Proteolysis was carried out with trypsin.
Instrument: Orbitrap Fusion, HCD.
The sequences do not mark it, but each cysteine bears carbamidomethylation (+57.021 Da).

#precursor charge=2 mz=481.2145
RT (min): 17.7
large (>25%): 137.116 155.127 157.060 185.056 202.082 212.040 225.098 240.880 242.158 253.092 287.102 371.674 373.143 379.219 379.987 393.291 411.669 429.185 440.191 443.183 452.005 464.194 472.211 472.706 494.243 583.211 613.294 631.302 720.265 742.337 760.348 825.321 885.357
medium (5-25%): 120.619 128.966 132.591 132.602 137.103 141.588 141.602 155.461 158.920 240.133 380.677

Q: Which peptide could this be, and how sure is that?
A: SNEHDHSK[Label:13C(6)15N(2)]
Confidence: 0.99

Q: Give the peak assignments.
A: y1-H2O (137.116); y1 (155.127); b2-NH3 (185.056); b2 (202.082); int. HS (225.098); y2 (242.158); int. HD (253.092); y6-H2O(2+) (371.674); y3 (379.219); y6(2+) (380.677); y7-NH3(2+) (429.185); precursor-H2O(2+) (472.211); precursor-NH3(2+) (472.706); y4 (494.243); b5 (583.211); y5-H2O (613.294); y5 (631.302); b6 (720.265); y6-H2O (742.337); y6 (760.348)

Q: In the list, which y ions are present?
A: y1, y2, y3, y4, y5 and y6.